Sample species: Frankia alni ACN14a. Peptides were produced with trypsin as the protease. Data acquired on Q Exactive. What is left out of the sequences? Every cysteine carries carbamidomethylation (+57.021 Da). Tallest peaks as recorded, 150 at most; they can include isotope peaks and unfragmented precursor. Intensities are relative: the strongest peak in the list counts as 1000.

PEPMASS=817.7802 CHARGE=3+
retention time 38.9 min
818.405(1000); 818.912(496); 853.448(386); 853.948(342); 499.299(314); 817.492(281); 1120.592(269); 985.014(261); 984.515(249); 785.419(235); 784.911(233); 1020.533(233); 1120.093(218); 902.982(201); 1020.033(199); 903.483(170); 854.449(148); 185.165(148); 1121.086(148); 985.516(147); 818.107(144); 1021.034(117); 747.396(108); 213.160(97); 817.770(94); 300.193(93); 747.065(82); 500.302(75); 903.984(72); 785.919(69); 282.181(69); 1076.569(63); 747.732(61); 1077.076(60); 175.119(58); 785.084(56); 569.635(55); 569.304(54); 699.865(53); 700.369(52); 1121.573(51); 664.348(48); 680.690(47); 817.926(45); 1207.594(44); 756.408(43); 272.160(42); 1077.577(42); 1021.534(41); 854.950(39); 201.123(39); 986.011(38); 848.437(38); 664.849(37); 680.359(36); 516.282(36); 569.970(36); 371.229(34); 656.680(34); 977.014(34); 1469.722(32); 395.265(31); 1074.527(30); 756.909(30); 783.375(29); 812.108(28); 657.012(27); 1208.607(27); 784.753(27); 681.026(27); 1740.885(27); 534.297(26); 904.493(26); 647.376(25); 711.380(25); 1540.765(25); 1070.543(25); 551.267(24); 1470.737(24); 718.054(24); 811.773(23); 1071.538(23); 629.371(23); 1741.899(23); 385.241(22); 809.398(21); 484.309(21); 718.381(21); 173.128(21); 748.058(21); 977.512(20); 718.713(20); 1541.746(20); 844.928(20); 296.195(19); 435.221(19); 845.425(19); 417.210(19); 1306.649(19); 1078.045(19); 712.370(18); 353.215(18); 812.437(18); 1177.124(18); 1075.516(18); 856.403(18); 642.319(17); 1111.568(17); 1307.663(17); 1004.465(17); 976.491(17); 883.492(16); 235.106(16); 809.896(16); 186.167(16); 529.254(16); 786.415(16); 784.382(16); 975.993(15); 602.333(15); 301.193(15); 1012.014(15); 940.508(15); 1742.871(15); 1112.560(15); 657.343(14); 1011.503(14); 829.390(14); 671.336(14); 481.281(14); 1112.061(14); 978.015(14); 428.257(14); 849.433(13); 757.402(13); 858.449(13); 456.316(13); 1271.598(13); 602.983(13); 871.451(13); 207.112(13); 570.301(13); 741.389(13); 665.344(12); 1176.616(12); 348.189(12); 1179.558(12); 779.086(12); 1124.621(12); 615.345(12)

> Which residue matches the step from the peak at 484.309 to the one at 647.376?
The difference is 163.067, which corresponds to tyrosine (Y), residue mass 163.063.

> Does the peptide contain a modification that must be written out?
Negative.

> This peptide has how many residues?
Residues: 23.

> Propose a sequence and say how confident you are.
VLSLAYVHGLAPRPEHPDAPGVR
Reliability: 0.99

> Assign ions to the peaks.
175.119: y1 | 428.257: y4 | 499.299: y5 | 711.380: y7 | 848.437: y8 | 1074.527: y10 | 664.348: y12++ | 699.865: y13++ | 756.408: y14++ | 784.911: y15++ | 853.448: y16++ | 902.982: y17++ | 984.515: y18++ | 1020.033: y19++ | 1076.569: y20++ | 718.054: y20+++ | 1120.093: y21++ | 747.065: y21+++ | 1176.616: y22++ | 784.753: y22+++ | 213.160: b2 | 300.193: b3 | 484.309: b5 | 647.376: b6 | 883.492: b8 | 977.014: b18++ | 529.254: y10-NH3++ | 844.928: y16-NH3++ | 975.993: y18-NH3++ | 1111.568: y21-NH3++ | 282.181: b3-H2O | 395.265: b4-H2O | 629.371: b6-H2O | 185.165: a2 | 456.316: a5 | 811.773: precursor-H2O+++ | 173.128: internal-LS-CO | 201.123: internal-LS | 207.112: internal-AY-CO | 235.106: internal-AY | 272.160: internal-SLA | 348.189: internal-LAY | 435.221: internal-SLAY | 186.167: a2 isotope | 500.302: y5 isotope | 664.849: y12++ isotope | 700.369: y13++ isotope | 718.381: y20+++ isotope | 718.713: y20+++ 2nd isotope | 747.396: y21+++ isotope | 747.732: y21+++ 2nd isotope | 756.909: y14++ isotope | 785.084: y22+++ isotope | 785.419: y15++ isotope | 785.919: y15++ 2nd isotope | 786.415: y15++ 3rd isotope | 812.108: precursor-H2O+++ isotope | 812.437: precursor-H2O+++ 2nd isotope | 845.425: y16-NH3++ isotope | 853.948: y16++ isotope | 854.449: y16++ 2nd isotope | 854.950: y16++ 3rd isotope | 903.483: y17++ isotope | 903.984: y17++ 2nd isotope | 904.493: y17++ 3rd isotope | 976.491: y18-NH3++ isotope | 977.512: b18++ isotope | 978.015: b18++ 2nd isotope | 985.014: y18++ isotope | 985.516: y18++ 2nd isotope | 986.011: y18++ 3rd isotope | 1020.533: y19++ isotope | 1021.034: y19++ 2nd isotope | 1021.534: y19++ 3rd isotope | 1077.076: y20++ isotope | 1077.577: y20++ 2nd isotope | 1112.061: y21-NH3++ isotope | 1112.560: y21-NH3++ 2nd isotope | 1120.592: y21++ isotope | 1121.086: y21++ 2nd isotope | 1177.124: y22++ isotope